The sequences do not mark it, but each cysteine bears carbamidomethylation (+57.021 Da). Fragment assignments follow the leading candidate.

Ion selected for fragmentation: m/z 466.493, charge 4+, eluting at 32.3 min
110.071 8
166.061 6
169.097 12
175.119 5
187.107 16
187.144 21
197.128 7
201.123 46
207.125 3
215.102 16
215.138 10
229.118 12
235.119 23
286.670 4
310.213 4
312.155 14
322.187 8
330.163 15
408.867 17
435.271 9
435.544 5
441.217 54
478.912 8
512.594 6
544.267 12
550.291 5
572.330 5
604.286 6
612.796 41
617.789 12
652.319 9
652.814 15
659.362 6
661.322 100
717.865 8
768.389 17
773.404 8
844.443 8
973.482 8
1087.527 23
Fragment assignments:
ion	m/z
y1	175.119
y2	322.187
y3	435.271
y4	572.330
y4^2	286.670
y5	659.362
y6	773.404
y7	844.443
y8	973.482
y9	1087.527
y9^2	544.267
y10^2	612.796
y10^3	408.867
y11^2	661.322
y11^3	441.217
y12^2	717.865
y12^3	478.912
y13^2	768.389
y13^3	512.594
y14^3	550.291
b2	215.102
y10-NH3^2	604.286
y11-H2O^2	652.319
y11-NH3^2	652.814
a2	187.107
int(IT-CO)	187.144
int(IT-H2O)	197.128
int(DI-CO)	201.123
int(PH-CO)	207.125
int(IT)	215.138
int(DI)	229.118
int(PH)	235.119
int(DIT-H2O)	312.155
int(DIT)	330.163
Imm-H	110.071
Putative IDs:
1. VDITLPHNEANSHIFR - near certain
Modified residues: none; Calculated monoisotopic mass: 1861.9435 Da; Matched intensity: 94%; Measured neutral mass: 1861.943 Da

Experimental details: The sample: run type: standard; material: synthetic tryptic peptide pool. Recorded with HCD fragmentation (instrument: Orbitrap Fusion ETD). These are synthetic peptides, not a digest.